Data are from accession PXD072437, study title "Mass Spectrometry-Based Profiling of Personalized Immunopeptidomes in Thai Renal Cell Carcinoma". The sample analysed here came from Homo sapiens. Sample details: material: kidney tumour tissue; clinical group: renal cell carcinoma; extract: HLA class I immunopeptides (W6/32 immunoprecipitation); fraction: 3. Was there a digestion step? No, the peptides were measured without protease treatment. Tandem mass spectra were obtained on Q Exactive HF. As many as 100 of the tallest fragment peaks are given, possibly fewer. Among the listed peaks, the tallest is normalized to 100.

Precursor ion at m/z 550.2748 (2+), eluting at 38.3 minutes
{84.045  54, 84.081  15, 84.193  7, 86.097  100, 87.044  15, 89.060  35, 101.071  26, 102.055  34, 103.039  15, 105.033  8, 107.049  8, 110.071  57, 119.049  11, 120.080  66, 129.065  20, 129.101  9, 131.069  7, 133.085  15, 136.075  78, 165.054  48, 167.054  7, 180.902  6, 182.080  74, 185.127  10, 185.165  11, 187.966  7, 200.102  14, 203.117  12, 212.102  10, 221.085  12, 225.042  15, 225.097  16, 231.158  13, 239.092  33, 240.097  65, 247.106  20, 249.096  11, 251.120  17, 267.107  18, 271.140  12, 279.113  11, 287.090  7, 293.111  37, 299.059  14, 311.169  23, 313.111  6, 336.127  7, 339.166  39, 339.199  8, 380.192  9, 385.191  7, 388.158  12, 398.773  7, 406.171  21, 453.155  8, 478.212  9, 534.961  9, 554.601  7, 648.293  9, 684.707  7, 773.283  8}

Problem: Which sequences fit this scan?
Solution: [-17.0265]-QQVLLEHSY (confidence 95%)

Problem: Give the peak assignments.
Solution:
84.045  a1
86.097  L/I immonium
101.071  Q immonium
102.055  E immonium
110.071  H immonium
136.075  Y immonium
182.080  y1
212.102  a2
225.097  int(HS)
240.097  b2
249.096  int(EH-18)
267.107  int(EH)
311.169  a3
339.166  b3
380.192  int(LEH)
388.158  y3-18
406.171  y3
648.293  y5

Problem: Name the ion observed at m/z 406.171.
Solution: Ion y3 is the peak at m/z 406.171: the last 3 residues (HSY), charge 1+.

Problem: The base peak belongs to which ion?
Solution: The m/z 86.097 peak is L/I immonium, meaning the immonium ion of leucine or isoleucine.